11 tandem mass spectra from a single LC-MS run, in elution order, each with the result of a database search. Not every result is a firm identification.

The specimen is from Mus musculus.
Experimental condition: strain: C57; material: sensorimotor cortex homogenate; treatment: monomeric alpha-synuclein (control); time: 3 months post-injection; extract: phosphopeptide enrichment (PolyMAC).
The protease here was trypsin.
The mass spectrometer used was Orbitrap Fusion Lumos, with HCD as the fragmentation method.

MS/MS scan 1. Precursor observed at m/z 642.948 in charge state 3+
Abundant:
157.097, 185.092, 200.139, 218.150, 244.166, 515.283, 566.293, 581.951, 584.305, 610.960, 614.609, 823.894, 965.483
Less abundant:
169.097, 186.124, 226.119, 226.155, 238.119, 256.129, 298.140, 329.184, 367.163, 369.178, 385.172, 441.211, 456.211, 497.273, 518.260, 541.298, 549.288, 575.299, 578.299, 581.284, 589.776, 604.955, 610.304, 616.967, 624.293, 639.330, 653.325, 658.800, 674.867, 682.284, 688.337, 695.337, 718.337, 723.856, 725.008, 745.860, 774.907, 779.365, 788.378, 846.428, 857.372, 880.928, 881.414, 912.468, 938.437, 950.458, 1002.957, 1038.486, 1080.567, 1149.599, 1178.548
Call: SPGEAKS[Phospho]PGEAKS[Phospho]PAEPK (prob. 50%); something unlisted (prob. 50%)
Neutral mass: 1925.822 Da
Marked peaks: a2 at 157.097, b2 at 185.092, y2-H2O at 226.155, y2 at 244.166, y5 at 541.298

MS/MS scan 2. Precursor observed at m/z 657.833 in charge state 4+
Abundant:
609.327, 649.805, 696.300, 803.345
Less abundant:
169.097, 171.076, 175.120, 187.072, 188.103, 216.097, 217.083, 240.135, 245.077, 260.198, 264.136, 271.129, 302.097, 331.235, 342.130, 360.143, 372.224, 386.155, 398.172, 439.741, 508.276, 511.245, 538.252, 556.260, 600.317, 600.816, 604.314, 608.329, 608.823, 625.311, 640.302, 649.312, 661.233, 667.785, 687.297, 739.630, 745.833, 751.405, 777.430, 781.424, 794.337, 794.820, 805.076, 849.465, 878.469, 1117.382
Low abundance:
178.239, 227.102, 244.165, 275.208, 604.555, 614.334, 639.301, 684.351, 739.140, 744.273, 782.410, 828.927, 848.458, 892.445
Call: NTPAASTTQLKSS[Phospho]PSKAPPSGPAPAGK (prob. 30%); NTPAASTTQLKSSPS[Phospho]KAPPSGPAPAGK (prob. 10%); NTPAAS[Phospho]TTQLKSSPSKAPPSGPAPAGK (prob. 5%); something unlisted (prob. 55%)
The doubt is over which residue is modified.
Neutral mass: 2627.303 Da
Marked peaks for the leading candidate: a2 at 188.103, b2 at 216.097, y4 at 372.224, y10 2+ at 439.741, b12 2+ at 600.816, y9 at 781.424, y25 3+ at 805.076, y10 at 878.469

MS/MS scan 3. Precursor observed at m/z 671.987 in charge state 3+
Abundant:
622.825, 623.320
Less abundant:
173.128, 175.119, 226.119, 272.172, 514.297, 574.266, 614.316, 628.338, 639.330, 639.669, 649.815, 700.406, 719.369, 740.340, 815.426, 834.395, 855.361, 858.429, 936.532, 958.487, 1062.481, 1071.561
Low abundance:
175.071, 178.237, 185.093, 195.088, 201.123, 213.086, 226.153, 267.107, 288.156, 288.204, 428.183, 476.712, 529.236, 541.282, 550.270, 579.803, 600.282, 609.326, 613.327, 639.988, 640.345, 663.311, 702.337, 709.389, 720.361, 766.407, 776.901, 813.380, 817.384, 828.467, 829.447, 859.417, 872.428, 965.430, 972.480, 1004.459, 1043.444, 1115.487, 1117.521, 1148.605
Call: TVS[Phospho]DNSLSSSKEGKPELR (prob. 85%); something unlisted (prob. 15%)
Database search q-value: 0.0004 | Protein's organism: Mus musculus | Neutral mass: 2012.939 Da
Marked peaks: a2 at 173.128, y1 at 175.119, b2 at 201.123, int(SLS) at 288.156, y2 at 288.204, y4 at 514.297, y11 2+ at 609.326, prec-H3PO4 3+ at 639.330, prec-H3PO4 3+ isotope at 639.669, y13 2+ at 709.389, y14 2+ at 766.407, y7 at 828.467, b16-NH3 2+ at 855.361, y16-H3PO4 2+ at 858.429

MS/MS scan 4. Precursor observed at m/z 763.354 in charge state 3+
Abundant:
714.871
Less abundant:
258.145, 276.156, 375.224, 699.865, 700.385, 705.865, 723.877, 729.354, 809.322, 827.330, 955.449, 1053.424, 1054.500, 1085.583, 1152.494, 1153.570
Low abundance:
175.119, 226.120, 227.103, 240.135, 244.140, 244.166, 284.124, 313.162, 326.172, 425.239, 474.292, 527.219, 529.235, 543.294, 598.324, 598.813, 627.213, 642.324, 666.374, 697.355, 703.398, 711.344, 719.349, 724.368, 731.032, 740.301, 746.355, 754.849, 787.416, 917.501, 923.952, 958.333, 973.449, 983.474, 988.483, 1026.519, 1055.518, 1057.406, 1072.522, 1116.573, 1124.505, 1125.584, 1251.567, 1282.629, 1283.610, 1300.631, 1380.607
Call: ETGTEHS[Phospho]PGVQPADVKEVAEK (prob. 50%); something unlisted (prob. 50%)
Neutral mass: 2287.040 Da
Marked peaks: y2-H2O at 258.145, y2 at 276.156, y10 2+ at 543.294, y11-H2O 2+ at 598.324, y11-NH3 2+ at 598.813, y6 at 703.398, y8 at 917.501, b9-H2O at 958.333, b10-H2O at 1057.406, y10 at 1085.583

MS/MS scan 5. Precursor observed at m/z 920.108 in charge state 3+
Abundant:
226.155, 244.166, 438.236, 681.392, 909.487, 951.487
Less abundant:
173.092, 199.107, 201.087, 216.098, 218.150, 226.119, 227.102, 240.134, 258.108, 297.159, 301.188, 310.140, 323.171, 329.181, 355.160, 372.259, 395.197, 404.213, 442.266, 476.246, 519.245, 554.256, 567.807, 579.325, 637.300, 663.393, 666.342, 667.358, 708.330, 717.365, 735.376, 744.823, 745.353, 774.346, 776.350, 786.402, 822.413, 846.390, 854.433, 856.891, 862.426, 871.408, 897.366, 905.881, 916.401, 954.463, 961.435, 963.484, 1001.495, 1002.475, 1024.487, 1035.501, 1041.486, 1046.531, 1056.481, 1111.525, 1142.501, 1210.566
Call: SGAILHSS[Phospho]PESTSHQLHPMPPDKPK (prob. 60%); SGAILHS[Phospho]SPESTSHQLHPMPPDKPK (prob. 20%); SGAILHSSPESTS[Phospho]HQLHPMPPDKPK (prob. 5%); something unlisted (prob. 15%)
The doubt is over which residue is modified.
Protein's organism: Mus musculus | Neutral mass: 2757.302 Da
Marked peaks for the leading candidate: b3 at 216.098, y2-H2O at 226.155, y2 at 244.166, a4 at 301.188, int(PPD) at 310.140, b4 at 329.181, y3 at 372.259, int(PPDK) at 438.236, b5 at 442.266, b6 at 579.325, y6 at 681.392, b8-H3PO4 at 735.376, b16 2+ at 856.891, y8 at 909.487, b17-H2O 2+ at 916.401, y17-H2O 2+ at 954.463, y17 2+ at 963.484

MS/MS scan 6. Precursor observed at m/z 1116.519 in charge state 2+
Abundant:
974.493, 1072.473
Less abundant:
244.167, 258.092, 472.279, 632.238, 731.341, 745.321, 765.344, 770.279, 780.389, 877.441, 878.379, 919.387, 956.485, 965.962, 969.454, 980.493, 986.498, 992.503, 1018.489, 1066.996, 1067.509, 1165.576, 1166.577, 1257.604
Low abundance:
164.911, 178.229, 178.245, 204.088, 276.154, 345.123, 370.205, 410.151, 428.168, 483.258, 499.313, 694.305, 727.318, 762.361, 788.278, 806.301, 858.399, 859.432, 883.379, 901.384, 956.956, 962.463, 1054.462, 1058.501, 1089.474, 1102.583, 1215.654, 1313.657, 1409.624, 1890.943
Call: SSPC[Carbamidomethyl]STGEILKPPPPSEGS[Phospho]PK (prob. 80%); SSPC[Carbamidomethyl]STGEILKPPPPS[Phospho]EGSPK (prob. 10%)
The doubt is over which residue is modified.
Protein's organism: Mus musculus | Neutral mass: 2231.023 Da
Marked peaks for the leading candidate: y2 at 244.167, int(PC[Carbamidomethyl]) at 258.092, int(SPC[Carbamidomethyl]) at 345.123, y4-H3PO4 at 370.205, int(PC[Carbamidomethyl]STGE) at 632.238, y8-H3PO4 at 780.389, b8 at 806.301, y9-H3PO4 at 877.441, y8 at 878.379, b9-H2O at 901.384, b9 at 919.387, y10-H3PO4 at 974.493, y19-H3PO4 2+ at 980.493, y10-H2O at 1054.462, y10 at 1072.473, y11-H3PO4 at 1102.583, b12 at 1257.604, y12 at 1313.657

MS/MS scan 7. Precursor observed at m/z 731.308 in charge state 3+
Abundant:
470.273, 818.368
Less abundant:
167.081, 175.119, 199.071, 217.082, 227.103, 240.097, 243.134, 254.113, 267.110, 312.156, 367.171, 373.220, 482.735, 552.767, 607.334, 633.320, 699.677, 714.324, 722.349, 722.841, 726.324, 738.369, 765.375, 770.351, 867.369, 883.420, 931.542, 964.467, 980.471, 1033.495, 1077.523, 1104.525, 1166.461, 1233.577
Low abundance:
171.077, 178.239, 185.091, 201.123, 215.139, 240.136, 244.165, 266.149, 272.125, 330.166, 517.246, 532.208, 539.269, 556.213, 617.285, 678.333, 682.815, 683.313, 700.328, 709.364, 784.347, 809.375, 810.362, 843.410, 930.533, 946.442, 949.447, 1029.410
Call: ESLEPSSMEAS[Phospho]PEMHPPTR (prob. 99%)
Protein's organism: Mus musculus | Neutral mass: 2190.902 Da
Marked peaks: int(PS-H2O) at 167.081, y1 at 175.119, int(PS) at 185.091, b2-H2O at 199.071, int(SL) at 201.123, int(LE-CO) at 215.139, b2 at 217.082, int(EP) at 227.103, int(LE) at 243.134, int(PSS-H2O) at 254.113, int(PSS) at 272.125, b3-H2O at 312.156, b3 at 330.166, y3 at 373.220, y4 at 470.273, y8 2+ at 482.735, y9-H3PO4 2+ at 517.246, int(PSSME) at 532.208, y10-H3PO4 2+ at 552.767, y5 at 607.334, y11-H3PO4 2+ at 617.285, y13-H3PO4 2+ at 726.324, y6 at 738.369, y15-H3PO4 2+ at 818.368, y8 at 964.467, y9-H3PO4 at 1033.495, y10-H3PO4 at 1104.525, y11-H3PO4 at 1233.577

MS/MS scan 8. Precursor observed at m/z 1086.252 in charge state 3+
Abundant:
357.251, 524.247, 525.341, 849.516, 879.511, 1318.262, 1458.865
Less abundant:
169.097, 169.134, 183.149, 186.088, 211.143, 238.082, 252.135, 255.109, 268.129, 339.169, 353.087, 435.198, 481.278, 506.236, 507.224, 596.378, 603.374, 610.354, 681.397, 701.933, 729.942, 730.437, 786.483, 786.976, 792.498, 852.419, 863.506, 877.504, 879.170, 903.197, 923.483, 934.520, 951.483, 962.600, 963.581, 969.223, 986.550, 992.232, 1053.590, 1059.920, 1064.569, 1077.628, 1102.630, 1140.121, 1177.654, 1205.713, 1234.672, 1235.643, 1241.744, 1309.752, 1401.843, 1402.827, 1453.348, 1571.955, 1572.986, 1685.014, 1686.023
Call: GQS[Phospho]PTAPGPTKDQGAVLLGPVKDLGPVAPAPIK (prob. 90%)
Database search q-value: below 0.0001 | Protein's organism: Mus musculus | Neutral mass: 3255.734 Da
Marked peaks: int(AP) at 169.097, int(PI-CO) at 183.149, b2 at 186.088, int(PI) at 211.143, int(PGP) at 252.135, b3-H3PO4 at 255.109, b3 at 353.087, y3 at 357.251, int(PGPTK) at 481.278, b6-H3PO4 at 524.247, y5 at 525.341, y6 at 596.378, y12 2+ at 603.374, int(PVKDLG) at 610.354, y15 2+ at 729.942, y15 2+ isotope at 730.437, y16 2+ at 786.483, y8 at 792.498, y9 at 849.516, y10 at 962.600, prec-H3PO4 3+ at 1053.590, y11 at 1077.628, y12 at 1205.713, y27-NH3 2+ at 1309.752, y27 2+ at 1318.262, y14 at 1401.843, y15 at 1458.865, y16 at 1571.955, y17 at 1685.014, y17 isotope at 1686.023

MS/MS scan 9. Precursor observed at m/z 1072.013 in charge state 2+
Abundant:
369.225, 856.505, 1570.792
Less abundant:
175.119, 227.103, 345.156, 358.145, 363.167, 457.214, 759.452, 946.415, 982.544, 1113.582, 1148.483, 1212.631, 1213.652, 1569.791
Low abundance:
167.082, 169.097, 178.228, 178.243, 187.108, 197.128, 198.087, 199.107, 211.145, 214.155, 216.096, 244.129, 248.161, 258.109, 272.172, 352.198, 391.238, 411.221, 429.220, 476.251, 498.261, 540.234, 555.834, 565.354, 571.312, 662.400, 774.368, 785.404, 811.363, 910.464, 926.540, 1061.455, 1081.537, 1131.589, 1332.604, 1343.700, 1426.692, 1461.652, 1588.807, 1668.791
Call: FSQLPEMVMGS[Phospho]PPPPVPPR (prob. 99%)
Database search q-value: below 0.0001 | Neutral mass: 2142.011 Da
Marked peaks: y1 at 175.119, int(PV) at 197.128, int(SQ-H2O) at 198.087, int(PE-CO) at 199.107, int(LP) at 211.145, int(SQ) at 216.096, int(PE) at 227.103, y2 at 272.172, b3-H2O at 345.156, y3-NH3 at 352.198, int(PEM) at 358.145, b3 at 363.167, y3 at 369.225, int(PEMV) at 457.214, b4 at 476.251, y6 at 662.400, y7 at 759.452, y15-H3PO4 2+ at 785.404, y8 at 856.505, y10-H3PO4 at 982.544, y11-H3PO4 at 1113.582, y13-H3PO4 at 1343.700, y15-H3PO4 at 1569.791, y15-H3PO4 isotope at 1570.792

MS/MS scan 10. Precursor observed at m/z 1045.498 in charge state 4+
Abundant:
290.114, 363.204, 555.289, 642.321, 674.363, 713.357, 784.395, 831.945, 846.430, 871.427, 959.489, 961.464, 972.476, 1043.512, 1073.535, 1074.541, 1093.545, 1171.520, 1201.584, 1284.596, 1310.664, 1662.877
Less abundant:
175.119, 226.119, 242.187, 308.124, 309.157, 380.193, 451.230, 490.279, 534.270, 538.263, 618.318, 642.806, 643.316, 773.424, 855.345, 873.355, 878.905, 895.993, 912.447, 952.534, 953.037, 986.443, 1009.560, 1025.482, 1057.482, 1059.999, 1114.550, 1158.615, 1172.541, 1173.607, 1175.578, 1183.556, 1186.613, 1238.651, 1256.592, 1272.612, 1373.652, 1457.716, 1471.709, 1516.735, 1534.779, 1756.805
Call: GSYMEVEDNRS[Phospho]QVETEDLILKPGVVHVIDIDRGEEK (prob. 50%); GSYMEVEDNRSQVET[Phospho]EDLILKPGVVHVIDIDRGEEK (prob. 25%); GS[Phospho]YMEVEDNRSQVETEDLILKPGVVHVIDIDRGEEK (prob. 10%)
The doubt is over which residue is modified.
Protein's organism: Mus musculus | Neutral mass: 4177.963 Da
Marked peaks for the leading candidate: b3-H2O at 290.114, b3 at 308.124, int(PGVVH) at 490.279, y5 at 618.318, y15 2+ at 831.945, y7 at 846.430, y16 2+ at 895.993, y17 2+ at 952.534, y17 2+ isotope at 953.037, y8 at 961.464, y9 at 1074.541, y10 at 1173.607, y11 at 1310.664, y15 at 1662.877

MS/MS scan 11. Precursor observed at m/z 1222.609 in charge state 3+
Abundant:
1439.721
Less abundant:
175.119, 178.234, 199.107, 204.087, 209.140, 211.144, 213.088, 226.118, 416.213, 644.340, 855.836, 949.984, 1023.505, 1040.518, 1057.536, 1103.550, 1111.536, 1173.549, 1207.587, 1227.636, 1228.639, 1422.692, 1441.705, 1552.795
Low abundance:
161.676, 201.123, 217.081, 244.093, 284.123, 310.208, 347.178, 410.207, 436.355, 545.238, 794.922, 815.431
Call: SLS[Phospho]GTLTELDDKLSSGLTSGALPDAVNQQLEAAQR (prob. 10%); SLSGTLTELDDKLSSGLTS[Phospho]GALPDAVNQQLEAAQR (prob. 10%); SLSGTLTELDDKLS[Phospho]SGLTSGALPDAVNQQLEAAQR (prob. 10%); SLSGTLTELDDKLSS[Phospho]GLTSGALPDAVNQQLEAAQR (prob. 10%); something unlisted (prob. 60%)
The doubt is over which residue is modified.
Neutral mass: 3664.805 Da
Marked peaks for the leading candidate: y1 at 175.119, b2 at 201.123, int(PDA) at 284.123, y7 at 815.431, y9-NH3 at 1040.518, y9 at 1057.536, y11 at 1227.636, y11 isotope at 1228.639, y13-NH3 at 1422.692, y13 at 1439.721, y14 at 1552.795